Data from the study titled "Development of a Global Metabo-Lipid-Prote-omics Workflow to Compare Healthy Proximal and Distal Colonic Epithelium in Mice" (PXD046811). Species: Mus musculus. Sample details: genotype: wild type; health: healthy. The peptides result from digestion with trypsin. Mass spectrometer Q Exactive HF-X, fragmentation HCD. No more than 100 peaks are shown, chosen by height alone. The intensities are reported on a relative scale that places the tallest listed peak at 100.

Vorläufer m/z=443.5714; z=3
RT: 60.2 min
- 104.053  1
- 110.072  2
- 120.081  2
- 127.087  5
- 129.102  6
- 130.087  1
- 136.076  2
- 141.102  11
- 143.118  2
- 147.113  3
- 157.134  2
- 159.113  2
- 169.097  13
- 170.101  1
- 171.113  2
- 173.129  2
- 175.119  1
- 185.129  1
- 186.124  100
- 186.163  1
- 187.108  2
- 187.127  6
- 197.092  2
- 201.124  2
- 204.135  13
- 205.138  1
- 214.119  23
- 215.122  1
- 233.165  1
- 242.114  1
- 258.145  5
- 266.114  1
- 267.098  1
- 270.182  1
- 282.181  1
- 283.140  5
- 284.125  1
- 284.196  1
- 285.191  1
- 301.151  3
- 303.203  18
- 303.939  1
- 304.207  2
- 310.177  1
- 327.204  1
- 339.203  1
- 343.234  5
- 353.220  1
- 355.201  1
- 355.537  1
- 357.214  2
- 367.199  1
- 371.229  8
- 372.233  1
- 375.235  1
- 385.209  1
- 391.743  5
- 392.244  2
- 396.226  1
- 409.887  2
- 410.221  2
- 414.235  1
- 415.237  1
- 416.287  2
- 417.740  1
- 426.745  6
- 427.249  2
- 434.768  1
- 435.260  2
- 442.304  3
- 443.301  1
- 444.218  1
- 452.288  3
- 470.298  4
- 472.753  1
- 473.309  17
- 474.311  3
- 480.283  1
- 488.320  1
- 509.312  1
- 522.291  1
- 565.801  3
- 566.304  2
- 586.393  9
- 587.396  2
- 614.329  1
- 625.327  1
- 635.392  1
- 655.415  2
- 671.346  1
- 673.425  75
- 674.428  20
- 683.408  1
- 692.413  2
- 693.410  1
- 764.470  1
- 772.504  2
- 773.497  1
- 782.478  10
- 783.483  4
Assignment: TPSVDHGFLVTR, probability 0.90
Formula: C59H93N17O18 | Bonds covered: 10 of 11 | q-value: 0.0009 | Protein's organism: Mus musculus | Peptide ends: one end was not made by the enzyme
Peaks accounted for:
258.145: a(3)+
565.801: y(10)++
171.113: a(2)+
120.081: immonium F
409.887: y(11)+++
357.214: a(4)+
566.304: y(10)++ isotope
110.072: immonium H
692.413: y(6)+
410.221: y(11)+++ isotope
488.320: y(4)+
385.209: b(4)+
375.235: y(3)+
175.119: y(1)+
614.329: y(11)++
415.237: y(7)++
522.291: y(9)++
472.753: y(8)++
635.392: y(5)+
367.199: b(4)-H2O+